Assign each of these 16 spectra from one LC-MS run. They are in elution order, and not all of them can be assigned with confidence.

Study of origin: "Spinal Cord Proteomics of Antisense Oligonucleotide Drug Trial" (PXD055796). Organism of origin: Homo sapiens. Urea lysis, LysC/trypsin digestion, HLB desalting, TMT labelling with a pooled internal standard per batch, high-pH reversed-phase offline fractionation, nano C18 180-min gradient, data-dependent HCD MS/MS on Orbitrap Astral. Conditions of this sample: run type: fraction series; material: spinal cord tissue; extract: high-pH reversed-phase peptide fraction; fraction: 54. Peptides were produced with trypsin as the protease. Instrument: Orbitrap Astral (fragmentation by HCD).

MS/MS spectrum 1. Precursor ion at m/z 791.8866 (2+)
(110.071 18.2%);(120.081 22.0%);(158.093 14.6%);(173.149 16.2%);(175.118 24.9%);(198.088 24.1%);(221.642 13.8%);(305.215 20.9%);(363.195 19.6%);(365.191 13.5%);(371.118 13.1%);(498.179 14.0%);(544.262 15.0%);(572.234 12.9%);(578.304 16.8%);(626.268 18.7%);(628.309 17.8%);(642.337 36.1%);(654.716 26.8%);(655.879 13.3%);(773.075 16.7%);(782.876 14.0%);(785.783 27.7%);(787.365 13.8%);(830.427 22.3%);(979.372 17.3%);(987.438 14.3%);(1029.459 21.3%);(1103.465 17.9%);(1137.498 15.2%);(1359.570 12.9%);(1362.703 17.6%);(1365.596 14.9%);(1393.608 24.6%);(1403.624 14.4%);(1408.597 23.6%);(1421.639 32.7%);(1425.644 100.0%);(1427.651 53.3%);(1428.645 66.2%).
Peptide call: (+304.21)-SYSTSQEFSSR (55%); or something else (45%)
Fragment annotation:
120.081: immonium F
158.093: y(1)-NH3
175.118: y(1)
305.215: intact tag
642.337: b(3)
782.876: precursor-H2O++
830.427: b(5)

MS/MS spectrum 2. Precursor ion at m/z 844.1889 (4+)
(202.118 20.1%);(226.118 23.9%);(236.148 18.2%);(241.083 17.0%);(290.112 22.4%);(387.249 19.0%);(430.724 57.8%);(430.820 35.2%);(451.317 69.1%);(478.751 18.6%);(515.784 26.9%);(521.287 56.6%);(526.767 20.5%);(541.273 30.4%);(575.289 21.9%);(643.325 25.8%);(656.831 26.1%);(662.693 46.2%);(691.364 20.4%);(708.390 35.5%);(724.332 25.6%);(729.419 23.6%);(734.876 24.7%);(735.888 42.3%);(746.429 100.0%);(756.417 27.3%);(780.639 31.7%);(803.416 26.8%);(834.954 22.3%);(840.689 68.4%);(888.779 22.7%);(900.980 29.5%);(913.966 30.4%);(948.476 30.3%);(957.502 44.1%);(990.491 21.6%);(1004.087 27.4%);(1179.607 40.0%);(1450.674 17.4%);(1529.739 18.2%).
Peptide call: (+304.21)-SEPQNLGGAAGRSRGVDLHEQSQQN(+0.98)K(+304.21) via the M+1 peak (40%); or something else (60%)
Fragment annotation:
451.317: y(1)
521.287: b(2)
575.289: y(7)-NH3++
643.325: y(8)-H2O++
834.954: b(14)-NH3++
913.966: y(13)-NH3++
957.502: y(14)-NH3++

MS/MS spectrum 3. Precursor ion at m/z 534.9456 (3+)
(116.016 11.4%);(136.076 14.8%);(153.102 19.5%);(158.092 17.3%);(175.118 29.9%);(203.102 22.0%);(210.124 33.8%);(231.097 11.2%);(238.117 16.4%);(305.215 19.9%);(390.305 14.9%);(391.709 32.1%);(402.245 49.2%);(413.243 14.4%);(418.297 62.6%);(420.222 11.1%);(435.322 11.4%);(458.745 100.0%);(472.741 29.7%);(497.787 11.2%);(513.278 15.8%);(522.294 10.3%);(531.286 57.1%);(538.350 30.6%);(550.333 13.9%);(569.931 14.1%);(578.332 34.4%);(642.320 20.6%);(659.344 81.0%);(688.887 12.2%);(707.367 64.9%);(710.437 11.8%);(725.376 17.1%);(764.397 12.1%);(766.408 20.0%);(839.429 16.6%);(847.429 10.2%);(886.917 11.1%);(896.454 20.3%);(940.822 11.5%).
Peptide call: (+304.21)-LC(+57.02)EGT(-18.01)PQEGGLR (90%)
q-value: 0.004
Fragment annotation:
158.092: y(1)-NH3
175.118: y(1)
238.117: internal GT(-18.01)P
305.215: intact tag
390.305: a(1)
402.245: y(4)
418.297: b(1)
420.222: y(8)++
513.278: y(5)-H2O
531.286: y(5)
550.333: a(2)
578.332: b(2)
642.320: y(6)-NH3
659.344: y(6)
707.367: b(3)
764.397: b(4)
839.429: y(8)
847.429: b(5)
896.454: y(9)

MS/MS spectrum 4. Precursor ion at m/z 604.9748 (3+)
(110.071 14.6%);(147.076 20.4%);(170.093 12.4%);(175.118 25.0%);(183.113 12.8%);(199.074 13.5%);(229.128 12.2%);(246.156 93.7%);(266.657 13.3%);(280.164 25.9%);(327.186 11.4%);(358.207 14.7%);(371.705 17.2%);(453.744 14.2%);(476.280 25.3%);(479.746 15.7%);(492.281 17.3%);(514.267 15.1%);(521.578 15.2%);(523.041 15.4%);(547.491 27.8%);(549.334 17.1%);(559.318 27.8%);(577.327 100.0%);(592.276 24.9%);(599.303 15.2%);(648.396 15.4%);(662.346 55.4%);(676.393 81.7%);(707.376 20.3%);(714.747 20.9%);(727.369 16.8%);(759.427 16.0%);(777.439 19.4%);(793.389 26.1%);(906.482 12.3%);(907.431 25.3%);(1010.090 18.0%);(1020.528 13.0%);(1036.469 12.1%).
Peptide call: (+304.21)-NGTVTENMSLTDAR (99%)
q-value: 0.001
Fragment annotation:
175.118: y(1)
229.128: y(2)-NH3
246.156: y(2)
476.280: b(2)
549.334: a(3)
559.318: b(3)-H2O
577.327: b(3)
599.303: precursor-NH3+++
648.396: a(4)
662.346: y(6)
676.393: b(4)
759.427: b(5)-H2O
777.439: b(5)
793.389: y(7)
906.482: b(6)
907.431: y(8)
1020.528: b(7)
1036.469: y(9)

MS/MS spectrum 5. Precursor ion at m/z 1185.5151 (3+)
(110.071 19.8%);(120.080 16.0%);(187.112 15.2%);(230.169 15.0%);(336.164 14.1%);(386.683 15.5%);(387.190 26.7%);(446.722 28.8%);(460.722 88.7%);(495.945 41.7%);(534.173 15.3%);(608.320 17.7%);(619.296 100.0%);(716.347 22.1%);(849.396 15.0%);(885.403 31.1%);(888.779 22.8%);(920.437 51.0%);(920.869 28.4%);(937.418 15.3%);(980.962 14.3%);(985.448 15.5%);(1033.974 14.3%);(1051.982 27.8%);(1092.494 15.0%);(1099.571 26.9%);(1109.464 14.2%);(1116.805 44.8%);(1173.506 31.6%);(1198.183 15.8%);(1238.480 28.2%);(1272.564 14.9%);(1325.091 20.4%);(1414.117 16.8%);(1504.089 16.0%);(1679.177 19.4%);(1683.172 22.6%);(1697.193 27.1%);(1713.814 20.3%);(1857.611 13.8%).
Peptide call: (+304.21)-C(+57.02)NHGFILSHNNDC(+57.02)IDVDEC(+57.02)ASGN(+0.98)GNLC(+57.02)R via the M+1 peak (50%); or something else (50%)
Fragment annotation:
110.071: immonium H
120.080: immonium F
387.190: b(4)++
460.722: b(5)++
608.320: b(8)-H2O++
619.296: y(5)
716.347: b(3)
920.437: b(5)
920.869: y(16)++
937.418: b(13)++
985.448: b(14)-NH3++
1092.494: b(16)-NH3++
1109.464: y(10)
1238.480: y(11)
1713.814: b(12)

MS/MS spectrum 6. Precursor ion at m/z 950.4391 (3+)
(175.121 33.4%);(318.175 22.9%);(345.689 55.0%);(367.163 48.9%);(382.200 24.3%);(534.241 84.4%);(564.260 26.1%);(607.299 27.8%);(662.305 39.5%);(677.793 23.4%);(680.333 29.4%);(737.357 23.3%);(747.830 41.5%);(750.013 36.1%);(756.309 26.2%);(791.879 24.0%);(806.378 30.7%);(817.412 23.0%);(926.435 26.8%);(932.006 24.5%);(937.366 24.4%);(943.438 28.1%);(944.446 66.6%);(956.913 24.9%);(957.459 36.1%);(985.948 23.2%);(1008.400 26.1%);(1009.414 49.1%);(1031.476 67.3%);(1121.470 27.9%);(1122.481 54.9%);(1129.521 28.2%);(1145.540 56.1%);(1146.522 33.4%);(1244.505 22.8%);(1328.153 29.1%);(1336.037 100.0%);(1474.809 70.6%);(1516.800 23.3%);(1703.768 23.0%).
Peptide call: (+304.21)-SQC(+57.02)TYSNPEGTVVLAC(+57.02)DQAQC(+57.02)R via the M+1 peak (90%)
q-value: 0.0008
Fragment annotation:
175.121: y(1)
534.241: y(4)
662.305: y(5)
680.333: b(3)
926.435: b(5)-H2O
937.366: y(7)
944.446: b(5)
1008.400: y(8)
1031.476: b(6)
1121.470: y(9)
1122.481: y(9) M+1
1145.540: b(7)
1703.768: y(15)

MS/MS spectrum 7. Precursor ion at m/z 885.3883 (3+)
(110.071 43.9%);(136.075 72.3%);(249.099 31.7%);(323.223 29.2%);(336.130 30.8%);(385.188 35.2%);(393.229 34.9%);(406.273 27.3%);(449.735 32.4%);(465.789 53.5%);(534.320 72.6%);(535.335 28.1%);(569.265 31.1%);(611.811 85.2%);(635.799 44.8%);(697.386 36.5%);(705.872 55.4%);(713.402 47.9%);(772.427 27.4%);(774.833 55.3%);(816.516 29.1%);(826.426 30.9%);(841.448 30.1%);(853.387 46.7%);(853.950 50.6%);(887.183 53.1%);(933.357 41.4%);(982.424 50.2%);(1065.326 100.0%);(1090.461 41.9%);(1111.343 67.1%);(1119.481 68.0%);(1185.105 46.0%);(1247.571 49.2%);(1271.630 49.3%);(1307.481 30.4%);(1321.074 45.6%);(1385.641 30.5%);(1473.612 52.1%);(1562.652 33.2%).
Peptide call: (+304.21)-TQYEAMASSN(+0.98)M(+15.99)HEAEEWYR (35%); or (+304.21)-TQYEAMASSNM(+15.99)HEAEEWYR via the M+1 peak (10%); or something else (55%)
Fragment annotation (best match):
110.071: immonium H
136.075: immonium Y
534.320: b(2)
697.386: b(3)
826.426: b(4)
853.387: y(6)
982.424: y(7)
1119.481: y(8)
1562.652: y(13)-CH4SO

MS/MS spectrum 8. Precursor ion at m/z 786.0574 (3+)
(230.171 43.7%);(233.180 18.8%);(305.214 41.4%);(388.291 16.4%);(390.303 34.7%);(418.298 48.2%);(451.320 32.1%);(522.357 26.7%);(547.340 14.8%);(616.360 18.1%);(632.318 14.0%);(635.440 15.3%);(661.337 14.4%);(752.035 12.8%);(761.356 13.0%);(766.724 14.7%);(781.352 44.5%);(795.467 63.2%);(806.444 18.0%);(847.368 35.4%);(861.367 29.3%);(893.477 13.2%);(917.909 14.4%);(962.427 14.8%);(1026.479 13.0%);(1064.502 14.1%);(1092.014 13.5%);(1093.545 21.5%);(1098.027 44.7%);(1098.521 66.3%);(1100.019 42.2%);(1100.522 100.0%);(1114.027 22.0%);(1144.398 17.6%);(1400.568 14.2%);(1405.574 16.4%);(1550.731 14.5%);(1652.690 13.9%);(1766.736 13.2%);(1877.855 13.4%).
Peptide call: (+304.21)-IEC(+57.02)VSAETTEDC(+57.02)IAK(+304.21) with a sodium ion in place of a proton (+21.982 Da) (unlocalised) (90%)
Fragment annotation:
305.214: intact tag
390.303: a(1)
418.298: b(1)
451.320: y(1)
522.357: y(2)
547.340: b(2)
632.318: y(8)++
635.440: y(3)
795.467: y(4)
806.444: b(4)
893.477: b(5)
1093.545: b(7)
1550.731: y(11)

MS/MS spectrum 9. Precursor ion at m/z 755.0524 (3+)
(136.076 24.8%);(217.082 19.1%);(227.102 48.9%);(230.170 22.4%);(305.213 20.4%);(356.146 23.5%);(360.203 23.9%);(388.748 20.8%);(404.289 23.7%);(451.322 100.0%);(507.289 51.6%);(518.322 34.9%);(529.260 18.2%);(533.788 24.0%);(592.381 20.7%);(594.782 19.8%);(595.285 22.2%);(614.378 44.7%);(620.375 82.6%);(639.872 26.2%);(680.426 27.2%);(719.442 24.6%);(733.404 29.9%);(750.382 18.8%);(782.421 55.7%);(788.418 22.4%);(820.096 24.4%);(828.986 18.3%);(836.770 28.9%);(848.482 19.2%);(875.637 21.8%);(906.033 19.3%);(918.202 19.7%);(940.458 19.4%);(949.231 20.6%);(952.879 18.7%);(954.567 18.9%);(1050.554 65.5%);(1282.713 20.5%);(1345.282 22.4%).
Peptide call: (+304.21)-MAIVESDPEEENYK(+304.21) via the M+1 peak (95%)
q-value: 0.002
Fragment annotation:
136.076: immonium Y
305.213: intact tag
356.146: internal PEE
451.322: y(1)
507.289: b(2)
592.381: a(3)
614.378: y(2)
620.375: b(3)
719.442: b(4)
848.482: b(5)
1050.554: b(7)

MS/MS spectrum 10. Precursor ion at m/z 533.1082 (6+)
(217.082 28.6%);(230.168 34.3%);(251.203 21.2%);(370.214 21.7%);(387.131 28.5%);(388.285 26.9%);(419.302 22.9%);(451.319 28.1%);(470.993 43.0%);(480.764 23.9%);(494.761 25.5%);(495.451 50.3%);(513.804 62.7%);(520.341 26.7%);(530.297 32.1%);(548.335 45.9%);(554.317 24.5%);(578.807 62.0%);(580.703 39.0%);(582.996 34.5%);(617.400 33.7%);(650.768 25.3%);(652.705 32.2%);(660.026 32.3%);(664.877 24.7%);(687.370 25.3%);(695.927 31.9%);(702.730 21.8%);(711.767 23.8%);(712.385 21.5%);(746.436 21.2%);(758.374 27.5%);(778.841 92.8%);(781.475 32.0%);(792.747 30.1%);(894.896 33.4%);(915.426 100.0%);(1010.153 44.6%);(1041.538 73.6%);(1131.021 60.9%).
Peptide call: (+304.21)-DRWPEVSPEDTQSLSLSEESPS(-18.01)K(+304.21) (35%); or something else (65%)
Fragment annotation:
451.319: y(1)
494.761: b(5)++
520.341: y(2)
578.807: b(7)-H2O++
617.400: y(3)
758.374: b(10)++

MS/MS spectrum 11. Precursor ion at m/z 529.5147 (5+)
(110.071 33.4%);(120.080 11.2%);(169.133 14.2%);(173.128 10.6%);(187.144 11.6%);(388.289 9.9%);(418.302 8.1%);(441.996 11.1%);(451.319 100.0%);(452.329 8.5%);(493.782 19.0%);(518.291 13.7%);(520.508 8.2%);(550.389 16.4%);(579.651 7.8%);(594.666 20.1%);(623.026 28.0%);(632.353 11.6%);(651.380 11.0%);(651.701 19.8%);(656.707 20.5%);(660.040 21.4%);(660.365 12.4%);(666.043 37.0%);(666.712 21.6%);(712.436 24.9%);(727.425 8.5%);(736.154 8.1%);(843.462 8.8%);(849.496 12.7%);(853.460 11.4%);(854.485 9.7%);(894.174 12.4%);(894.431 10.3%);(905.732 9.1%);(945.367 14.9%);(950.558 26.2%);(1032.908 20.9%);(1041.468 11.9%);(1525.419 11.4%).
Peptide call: (+304.21)-IFFHHLDNLRPSLTPVK(+304.21) via the M+1 peak (99%)
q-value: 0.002
Fragment annotation:
110.071: immonium H
120.080: immonium F
418.302: b(1)
451.319: y(1)
493.782: b(5)++
550.389: y(2)
594.666: b(12)+++
632.353: b(13)+++
666.043: b(14)+++
712.436: b(3)
849.496: b(4)

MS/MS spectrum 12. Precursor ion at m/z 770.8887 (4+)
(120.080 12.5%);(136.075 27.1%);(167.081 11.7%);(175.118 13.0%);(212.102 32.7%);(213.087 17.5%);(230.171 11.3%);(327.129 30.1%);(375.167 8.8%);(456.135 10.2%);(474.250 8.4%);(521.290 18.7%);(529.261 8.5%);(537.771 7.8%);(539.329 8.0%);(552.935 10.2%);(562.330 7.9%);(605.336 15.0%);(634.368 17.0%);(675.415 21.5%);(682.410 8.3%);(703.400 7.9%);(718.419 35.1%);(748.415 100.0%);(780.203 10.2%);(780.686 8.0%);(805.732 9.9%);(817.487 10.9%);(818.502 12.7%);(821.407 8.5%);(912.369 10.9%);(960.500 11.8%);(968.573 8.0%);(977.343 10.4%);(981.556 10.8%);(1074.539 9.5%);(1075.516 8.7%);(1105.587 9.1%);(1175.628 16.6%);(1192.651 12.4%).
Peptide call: (+304.21)-TDLNPDNLQGGDDLDPN(+0.98)YVLSSRVR via the M+2 peak (55%); or (+304.21)-TDLNPDNLQ(+0.98)GGDDLDPNYVLSSRVR via the M+2 peak (20%); or (+304.21)-TDLNPDN(+0.98)LQGGDDLDPNYVLSSRVR via the M+2 peak (10%); or something else (15%)
Fragment annotation (best match):
136.075: immonium Y
175.118: y(1)
327.129: internal NPD
521.290: b(2)
634.368: b(3)
748.415: b(4)
960.500: b(6)
1074.539: b(7)

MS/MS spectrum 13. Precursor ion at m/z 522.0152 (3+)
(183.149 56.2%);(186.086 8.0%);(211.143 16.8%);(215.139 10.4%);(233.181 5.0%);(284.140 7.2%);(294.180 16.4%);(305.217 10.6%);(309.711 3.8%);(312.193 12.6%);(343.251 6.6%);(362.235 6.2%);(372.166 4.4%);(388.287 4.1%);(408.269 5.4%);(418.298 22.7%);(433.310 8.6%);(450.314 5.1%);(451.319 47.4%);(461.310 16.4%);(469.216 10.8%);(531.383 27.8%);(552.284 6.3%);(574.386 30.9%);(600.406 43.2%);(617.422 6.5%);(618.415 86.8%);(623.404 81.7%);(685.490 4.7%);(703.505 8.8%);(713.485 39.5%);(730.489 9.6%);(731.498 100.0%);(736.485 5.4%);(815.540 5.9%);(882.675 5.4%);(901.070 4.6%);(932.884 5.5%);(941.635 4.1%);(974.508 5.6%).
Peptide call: (+304.21)-ILSLPITAK(+304.21) (99%)
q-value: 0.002
Fragment annotation:
183.149: internal LP-CO
211.143: internal LP
215.139: internal IT
294.180: internal PIT-H2O
305.217: intact tag
312.193: internal PIT
408.269: y(5)-H2O++
418.298: b(1)
433.310: y(1)-H2O
451.319: y(1)
531.383: b(2)
600.406: b(3)-H2O
618.415: b(3)
623.404: y(3)
703.505: a(4)
713.485: b(4)-H2O
731.498: b(4)
736.485: y(4)
941.635: b(6)

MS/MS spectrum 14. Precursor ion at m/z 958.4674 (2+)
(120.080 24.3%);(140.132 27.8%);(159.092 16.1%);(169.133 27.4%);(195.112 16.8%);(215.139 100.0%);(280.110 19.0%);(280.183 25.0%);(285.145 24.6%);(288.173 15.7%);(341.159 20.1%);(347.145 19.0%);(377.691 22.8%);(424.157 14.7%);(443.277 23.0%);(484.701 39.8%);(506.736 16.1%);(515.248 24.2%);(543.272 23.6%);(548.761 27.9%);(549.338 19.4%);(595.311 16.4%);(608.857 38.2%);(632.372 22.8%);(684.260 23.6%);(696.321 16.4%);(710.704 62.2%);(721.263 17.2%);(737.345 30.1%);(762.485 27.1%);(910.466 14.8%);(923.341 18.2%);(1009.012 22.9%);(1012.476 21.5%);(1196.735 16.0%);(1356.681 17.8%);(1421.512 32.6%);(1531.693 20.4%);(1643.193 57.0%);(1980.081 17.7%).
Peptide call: (+304.21)-ADMDQFTASISETPV (60%); or something else (40%)
Fragment annotation:
120.080: immonium F
215.139: y(2)
737.345: b(4)
1012.476: b(6)

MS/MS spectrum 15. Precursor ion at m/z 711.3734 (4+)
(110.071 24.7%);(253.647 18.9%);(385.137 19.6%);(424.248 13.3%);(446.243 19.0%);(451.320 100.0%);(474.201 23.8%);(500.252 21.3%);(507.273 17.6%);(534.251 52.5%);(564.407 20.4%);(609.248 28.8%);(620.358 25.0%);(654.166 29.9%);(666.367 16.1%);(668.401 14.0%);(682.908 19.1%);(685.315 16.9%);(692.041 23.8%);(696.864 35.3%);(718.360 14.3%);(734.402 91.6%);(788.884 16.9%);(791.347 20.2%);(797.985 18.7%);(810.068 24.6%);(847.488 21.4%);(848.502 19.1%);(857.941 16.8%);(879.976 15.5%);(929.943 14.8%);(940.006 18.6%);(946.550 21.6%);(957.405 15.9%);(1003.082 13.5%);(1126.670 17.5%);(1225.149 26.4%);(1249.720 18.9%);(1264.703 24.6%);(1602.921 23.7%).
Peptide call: (+304.21)-DSLNIVMDQGDTPTLEEDLK(+304.21) via the M+1 peak (90%)
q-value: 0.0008
Fragment annotation:
451.320: y(1)
474.201: internal VMDQ
507.273: b(2)
564.407: y(2)
620.358: b(3)
666.367: y(9)-H2O++
734.402: b(4)
847.488: b(5)
946.550: b(6)

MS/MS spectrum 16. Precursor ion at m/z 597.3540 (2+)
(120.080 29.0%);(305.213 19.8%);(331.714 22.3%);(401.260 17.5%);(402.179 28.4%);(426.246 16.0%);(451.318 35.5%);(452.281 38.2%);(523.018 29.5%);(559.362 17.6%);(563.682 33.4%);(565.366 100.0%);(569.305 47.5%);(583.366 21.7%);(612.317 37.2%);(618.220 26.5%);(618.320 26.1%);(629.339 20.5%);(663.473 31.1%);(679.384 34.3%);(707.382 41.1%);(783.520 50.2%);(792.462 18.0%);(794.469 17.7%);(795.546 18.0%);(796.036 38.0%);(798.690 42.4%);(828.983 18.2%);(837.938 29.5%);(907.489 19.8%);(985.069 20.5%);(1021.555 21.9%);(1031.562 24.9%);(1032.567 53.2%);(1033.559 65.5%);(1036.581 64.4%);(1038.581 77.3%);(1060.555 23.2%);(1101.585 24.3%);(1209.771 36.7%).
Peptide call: (+304.21)-FLPLFD(-18.01)R (30%); or something else (70%)
Fragment annotation:
120.080: immonium F
305.213: intact tag
402.179: y(3)-NH3
452.281: b(1)
565.366: b(2)
612.317: y(5)-NH3
629.339: y(5)